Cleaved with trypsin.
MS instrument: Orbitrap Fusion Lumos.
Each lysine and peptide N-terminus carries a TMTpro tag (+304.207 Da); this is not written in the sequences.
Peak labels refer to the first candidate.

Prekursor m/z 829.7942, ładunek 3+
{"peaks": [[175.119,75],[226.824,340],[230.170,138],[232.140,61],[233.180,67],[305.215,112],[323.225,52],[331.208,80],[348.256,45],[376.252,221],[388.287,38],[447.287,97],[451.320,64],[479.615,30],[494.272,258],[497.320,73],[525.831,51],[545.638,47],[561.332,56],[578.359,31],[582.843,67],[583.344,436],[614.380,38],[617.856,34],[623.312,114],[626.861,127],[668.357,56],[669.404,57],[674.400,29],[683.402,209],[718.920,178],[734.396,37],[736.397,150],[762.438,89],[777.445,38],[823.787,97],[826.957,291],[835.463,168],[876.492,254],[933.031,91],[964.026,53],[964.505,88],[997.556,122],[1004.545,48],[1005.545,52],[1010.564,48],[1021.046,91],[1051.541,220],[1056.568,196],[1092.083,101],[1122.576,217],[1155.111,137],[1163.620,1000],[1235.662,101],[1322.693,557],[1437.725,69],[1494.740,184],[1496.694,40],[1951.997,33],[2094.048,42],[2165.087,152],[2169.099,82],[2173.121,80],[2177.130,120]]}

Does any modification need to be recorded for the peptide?
No modifications to list.

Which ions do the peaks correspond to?
mz,ion
175.119,y1 +R
232.140,y2 +G
331.208,y3 +V
494.272,y4 +Y
623.312,y5 +E
736.397,y6 +I
835.463,y7 +V
964.505,y8 +E
1051.541,y9 +S
1122.576,y10 +A
1235.662,y11 +L
1322.693,y12 +S
1437.725,y13 +D
1494.740,y14 +G
964.026,y15²⁺ +K
1021.046,y16²⁺ +N
1056.568,y17²⁺ +A
376.252,b1 +A
447.287,b2 +A
561.332,b3 +N
497.320,b4²⁺ +K
525.831,b5²⁺ +G
583.344,b6²⁺ +D
626.861,b7²⁺ +S
683.402,b8²⁺ +L
718.920,b9²⁺ +A
762.438,b10²⁺ +S
826.957,b11²⁺ +E
876.492,b12²⁺ +V
933.031,b13²⁺ +I
997.556,b14²⁺ +E
617.856,b7-H2O²⁺
674.400,b8-H2O²⁺
348.256,a1
823.787,precursor-H2O³⁺
305.215,cleaved tag

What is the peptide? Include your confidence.
AANKGDSLASEVIEYVGR
Reliability: high
Alternatives: none in contention

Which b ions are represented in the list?
b1, b2, b3, b4, b5, b6, b7, b8, b9, b10, b11, b12, b13 and b14.

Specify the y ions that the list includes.
y1, y2, y3, y4, y5, y6, y7, y8, y9, y10, y11, y12, y13, y14, y15, y16 and y17.

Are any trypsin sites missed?
1 found, after K4.